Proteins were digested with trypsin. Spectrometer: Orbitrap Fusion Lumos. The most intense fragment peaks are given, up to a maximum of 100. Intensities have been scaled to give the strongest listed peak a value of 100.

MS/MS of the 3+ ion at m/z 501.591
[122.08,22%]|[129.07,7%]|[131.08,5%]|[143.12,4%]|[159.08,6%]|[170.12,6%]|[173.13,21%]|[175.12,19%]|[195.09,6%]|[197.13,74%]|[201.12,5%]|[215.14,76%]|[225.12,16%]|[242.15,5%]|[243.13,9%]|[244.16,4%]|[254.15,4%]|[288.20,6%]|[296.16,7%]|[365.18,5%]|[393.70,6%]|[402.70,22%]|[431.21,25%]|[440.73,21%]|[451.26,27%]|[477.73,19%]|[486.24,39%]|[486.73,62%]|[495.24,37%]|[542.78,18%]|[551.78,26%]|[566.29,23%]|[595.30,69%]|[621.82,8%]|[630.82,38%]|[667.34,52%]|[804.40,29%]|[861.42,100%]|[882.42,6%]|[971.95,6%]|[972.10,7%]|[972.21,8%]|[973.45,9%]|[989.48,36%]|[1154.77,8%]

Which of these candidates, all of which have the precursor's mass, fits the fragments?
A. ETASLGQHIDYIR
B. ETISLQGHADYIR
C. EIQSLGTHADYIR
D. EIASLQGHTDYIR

It's D: EIASLQGHTDYIR.

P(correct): 0.99
Peak assignments:
| m/z | ion |
|---|---|
| 131.08 | int(AS-CO) |
| 159.08 | int(AS) |
| 173.13 | int(SL-CO) |
| 175.12 | y1+ |
| 195.09 | int(GH) |
| 201.12 | int(SL) |
| 215.14 | a2+ |
| 225.12 | b2-H2O+ |
| 242.15 | int(LQ) |
| 243.13 | b2+ |
| 288.20 | y2+ |
| 296.16 | b3-H2O+ |
| 393.70 | y6-H2O++ |
| 402.70 | y6++ |
| 431.21 | y7++ |
| 451.26 | y3+ |
| 486.24 | y8-H2O++ |
| 486.73 | y8-NH3++ |
| 495.24 | y8++ |
| 542.78 | y9-H2O++ |
| 551.78 | y9++ |
| 566.29 | y4+ |
| 595.30 | y10++ |
| 621.82 | y11-H2O++ |
| 630.82 | y11++ |
| 667.34 | y5+ |
| 804.40 | y6+ |
| 861.42 | y7+ |
| 989.48 | y8+ |